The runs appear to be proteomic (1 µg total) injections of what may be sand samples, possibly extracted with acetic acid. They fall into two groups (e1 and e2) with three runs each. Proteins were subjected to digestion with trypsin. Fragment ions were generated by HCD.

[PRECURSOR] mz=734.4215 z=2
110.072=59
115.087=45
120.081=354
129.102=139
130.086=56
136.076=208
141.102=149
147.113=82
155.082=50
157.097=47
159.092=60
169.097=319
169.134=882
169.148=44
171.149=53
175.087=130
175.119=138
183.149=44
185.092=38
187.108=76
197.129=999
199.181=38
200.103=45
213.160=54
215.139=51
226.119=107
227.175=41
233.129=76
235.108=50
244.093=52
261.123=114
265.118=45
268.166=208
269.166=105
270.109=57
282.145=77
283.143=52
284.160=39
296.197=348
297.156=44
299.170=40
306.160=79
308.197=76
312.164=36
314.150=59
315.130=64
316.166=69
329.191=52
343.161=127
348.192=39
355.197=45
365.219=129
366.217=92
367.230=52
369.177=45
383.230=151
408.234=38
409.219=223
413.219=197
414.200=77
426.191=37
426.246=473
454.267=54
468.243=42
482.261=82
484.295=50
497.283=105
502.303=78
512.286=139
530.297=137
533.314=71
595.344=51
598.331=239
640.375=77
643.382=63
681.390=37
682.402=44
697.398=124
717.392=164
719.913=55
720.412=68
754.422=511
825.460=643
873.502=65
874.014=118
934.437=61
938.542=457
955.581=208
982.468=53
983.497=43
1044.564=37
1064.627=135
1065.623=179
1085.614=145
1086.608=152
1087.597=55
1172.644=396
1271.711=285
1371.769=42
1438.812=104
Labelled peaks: 175.119 -> y1, 329.191 -> y3, 426.246 -> y4, 497.283 -> y5, 598.331 -> y6, 697.398 -> y7, 754.422 -> y8, 825.460 -> y9, 938.542 -> y10, 1085.614 -> y11, 1172.644 -> y12, 1271.711 -> y13, 197.129 -> b2, 296.197 -> b3, 383.230 -> b4, 530.297 -> b5, 643.382 -> b6, 312.164 -> y3-17, 408.234 -> y4-18, 409.219 -> y4-17, 365.219 -> b4-18, 512.286 -> b5-18, 169.134 -> a2, 502.303 -> a5, 129.102 -> int GV-28, 141.102 -> int AP-28, 155.082 -> int PG, 157.097 -> int GV, 169.097 -> int AP, 187.108 -> int VS, 235.108 -> int SF, 348.192 -> int SFI, 120.081 -> imm(F)
Call: PVVSFIAGVTAPPGR
Probability correct: 0.99
Mods: none | Monoisotopic mass: 1466.8245 Da | Precursor mass error: +2.7 ppm | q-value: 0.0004